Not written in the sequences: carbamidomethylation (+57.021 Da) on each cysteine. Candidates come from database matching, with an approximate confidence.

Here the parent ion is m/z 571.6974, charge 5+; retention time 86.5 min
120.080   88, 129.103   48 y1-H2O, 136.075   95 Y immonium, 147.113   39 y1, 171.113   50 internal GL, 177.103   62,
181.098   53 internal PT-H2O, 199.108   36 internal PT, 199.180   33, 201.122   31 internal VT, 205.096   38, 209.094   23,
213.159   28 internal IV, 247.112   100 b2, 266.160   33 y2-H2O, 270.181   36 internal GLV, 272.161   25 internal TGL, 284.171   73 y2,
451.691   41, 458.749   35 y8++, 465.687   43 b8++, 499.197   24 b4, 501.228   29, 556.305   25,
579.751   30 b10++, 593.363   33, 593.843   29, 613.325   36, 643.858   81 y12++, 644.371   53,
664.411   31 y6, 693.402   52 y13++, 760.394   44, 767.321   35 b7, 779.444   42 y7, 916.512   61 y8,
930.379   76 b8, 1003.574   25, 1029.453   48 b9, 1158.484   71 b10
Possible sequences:
1. VM(+15.99)DHPGNYVEPTIVTGLVHDAPIVHK: 99%
Mods: oxidation on M2
Formula: C128H200N34O38S
Cleavages seen: 13 of 25
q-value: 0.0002
Source protein: Alpha-aminoadipic semialdehyde dehydrogenase (Aldh7a1, Q64057)
Protein's organism: Rattus norvegicus
Measured neutral mass: 2853.451 Da

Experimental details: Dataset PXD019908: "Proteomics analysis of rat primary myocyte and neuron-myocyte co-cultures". The sample material stems from Rattus norvegicus. The sample: material: neonatal cardiomyocyte and sympathetic neuron co-culture cells; treatment: co-culture with sympathetic stellate neurons. Digest: trypsin. Spectra from Q Exactive.